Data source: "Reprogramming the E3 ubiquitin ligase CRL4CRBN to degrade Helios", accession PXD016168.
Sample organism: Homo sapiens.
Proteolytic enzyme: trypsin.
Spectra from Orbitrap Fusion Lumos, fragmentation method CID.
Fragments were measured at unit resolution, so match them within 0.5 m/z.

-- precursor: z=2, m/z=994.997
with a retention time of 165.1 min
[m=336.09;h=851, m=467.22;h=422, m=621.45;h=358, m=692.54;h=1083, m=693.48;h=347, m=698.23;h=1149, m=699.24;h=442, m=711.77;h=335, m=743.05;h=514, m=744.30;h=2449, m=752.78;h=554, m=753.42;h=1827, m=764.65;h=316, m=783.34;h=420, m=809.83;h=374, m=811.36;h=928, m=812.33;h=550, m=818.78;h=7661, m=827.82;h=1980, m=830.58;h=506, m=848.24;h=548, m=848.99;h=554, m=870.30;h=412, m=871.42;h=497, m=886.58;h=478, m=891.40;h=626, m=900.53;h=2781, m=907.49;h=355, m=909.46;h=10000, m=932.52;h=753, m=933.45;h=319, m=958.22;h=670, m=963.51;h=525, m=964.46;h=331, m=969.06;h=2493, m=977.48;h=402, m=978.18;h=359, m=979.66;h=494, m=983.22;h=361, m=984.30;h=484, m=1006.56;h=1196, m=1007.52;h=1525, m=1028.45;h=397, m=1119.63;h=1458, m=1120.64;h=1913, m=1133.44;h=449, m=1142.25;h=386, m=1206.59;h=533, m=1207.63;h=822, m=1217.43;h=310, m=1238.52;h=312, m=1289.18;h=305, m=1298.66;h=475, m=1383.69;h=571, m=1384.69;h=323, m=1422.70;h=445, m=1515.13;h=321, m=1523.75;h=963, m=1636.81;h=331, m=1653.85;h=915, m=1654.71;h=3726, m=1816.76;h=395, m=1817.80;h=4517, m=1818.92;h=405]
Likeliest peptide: [+229.1629]-DLYANTVLSGGTTMYPG [probable]
PTMs: a TMT 6/10/11-plex tag on the N-terminus
Formula: C85[13C]4H138N19[15N]O29S
Matched intensity: 13%
Bonds covered: 9 of 16
Neutral mass: 1987.979 Da
Residues the ladder does not order: D1-Y3, N5-T6, G10-T13, P16-G17
Fragment annotation:
[m=336.09;h=851 <y3>, m=467.22;h=422 <y4>, m=621.45;h=358 <b3>, m=692.54;h=1083 <b4>, m=693.48;h=347 <b4 isotope>, m=698.23;h=1149 <?>, m=699.24;h=442 <?>, m=711.77;h=335 <?>, m=743.05;h=514 <?>, m=744.30;h=2449 <?>, m=752.78;h=554 <?>, m=753.42;h=1827 <?>, m=764.65;h=316 <?>, m=783.34;h=420 <y8>, m=809.83;h=374 <?>, m=811.36;h=928 <?>, m=812.33;h=550 <?>, m=818.78;h=7661 <?>, m=827.82;h=1980 <?>, m=830.58;h=506 <?>, m=848.24;h=548 <?>, m=848.99;h=554 <?>, m=870.30;h=412 <y9>, m=871.42;h=497 <?>, m=886.58;h=478 <?>, m=891.40;h=626 <?>, m=900.53;h=2781 <?>, m=907.49;h=355 <b6>, m=909.46;h=10000 <?>, m=932.52;h=753 <?>, m=933.45;h=319 <?>, m=958.22;h=670 <?>, m=963.51;h=525 <?>, m=964.46;h=331 <?>, m=969.06;h=2493 <?>, m=977.48;h=402 <?>, m=978.18;h=359 <?>, m=979.66;h=494 <?>, m=983.22;h=361 <?>, m=984.30;h=484 <?>, m=1006.56;h=1196 <b7>, m=1007.52;h=1525 <?>, m=1028.45;h=397 <?>, m=1119.63;h=1458 <b8>, m=1120.64;h=1913 <?>, m=1133.44;h=449 <?>, m=1142.25;h=386 <?>, m=1206.59;h=533 <b9>, m=1207.63;h=822 <?>, m=1217.43;h=310 <?>, m=1238.52;h=312 <?>, m=1289.18;h=305 <?>, m=1298.66;h=475 <?>, m=1383.69;h=571 <?>, m=1384.69;h=323 <?>, m=1422.70;h=445 <?>, m=1515.13;h=321 <?>, m=1523.75;h=963 <?>, m=1636.81;h=331 <b14-NH3>, m=1653.85;h=915 <b14>, m=1654.71;h=3726 <?>, m=1816.76;h=395 <b15>, m=1817.80;h=4517 <?>, m=1818.92;h=405 <?>]